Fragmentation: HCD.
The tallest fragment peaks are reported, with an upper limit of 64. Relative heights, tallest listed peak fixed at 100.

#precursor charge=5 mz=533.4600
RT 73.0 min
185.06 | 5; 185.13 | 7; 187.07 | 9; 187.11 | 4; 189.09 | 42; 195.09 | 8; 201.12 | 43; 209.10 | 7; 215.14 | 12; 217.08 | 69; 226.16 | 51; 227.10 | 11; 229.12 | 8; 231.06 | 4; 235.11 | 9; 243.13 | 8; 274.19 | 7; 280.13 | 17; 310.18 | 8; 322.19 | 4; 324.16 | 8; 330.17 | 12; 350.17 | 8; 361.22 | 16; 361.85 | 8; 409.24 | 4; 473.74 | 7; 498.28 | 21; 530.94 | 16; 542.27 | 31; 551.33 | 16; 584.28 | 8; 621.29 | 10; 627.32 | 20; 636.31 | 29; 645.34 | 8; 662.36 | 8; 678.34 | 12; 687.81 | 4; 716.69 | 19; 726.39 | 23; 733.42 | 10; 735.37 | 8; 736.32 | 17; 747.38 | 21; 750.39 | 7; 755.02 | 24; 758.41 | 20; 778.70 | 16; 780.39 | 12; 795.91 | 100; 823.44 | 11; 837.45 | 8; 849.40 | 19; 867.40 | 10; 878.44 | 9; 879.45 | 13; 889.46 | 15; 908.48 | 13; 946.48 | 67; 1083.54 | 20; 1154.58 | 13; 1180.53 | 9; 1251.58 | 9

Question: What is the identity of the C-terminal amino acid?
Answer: Arginine, R.

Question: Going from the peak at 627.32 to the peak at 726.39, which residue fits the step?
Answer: Spacing 99.07 -> valine (V), residue mass 99.07.

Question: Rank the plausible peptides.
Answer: TDIADDGC(+57.02)PKPPEIAHGYVEHSVR
Certainty: fairly high

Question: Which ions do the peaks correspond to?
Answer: 274.19: y2 | 361.22: y3 | 498.28: y4 | 627.32: y5 | 726.39: y6 | 889.46: y7 | 946.48: y8 | 473.74: y8 2+ | 1083.54: y9 | 542.27: y9 2+ | 361.85: y9 3+ | 1154.58: y10 | 747.38: y13 2+ | 795.91: y14 2+ | 530.94: y14 3+ | 908.48: y16 2+ | 678.34: y18 3+ | 716.69: y19 3+ | 755.02: y20 3+ | 778.70: y21 3+ | 217.08: b2 | 330.17: b3 | 189.09: a2 | 185.13: internal IA | 187.07: internal AD | 187.11: internal SV | 195.09: internal HG | 201.12: internal DI-CO | 209.10: internal AH | 215.14: internal EI-CO | 226.16: internal PK | 227.10: internal PE | 229.12: internal DI | 231.06: internal DD | 243.13: internal EI | 322.19: internal IAH | 324.16: internal PPE

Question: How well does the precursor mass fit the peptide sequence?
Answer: The mass error is +7.1 ppm, as the calculated m/z is 533.4562.

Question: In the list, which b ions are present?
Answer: b2 and b3.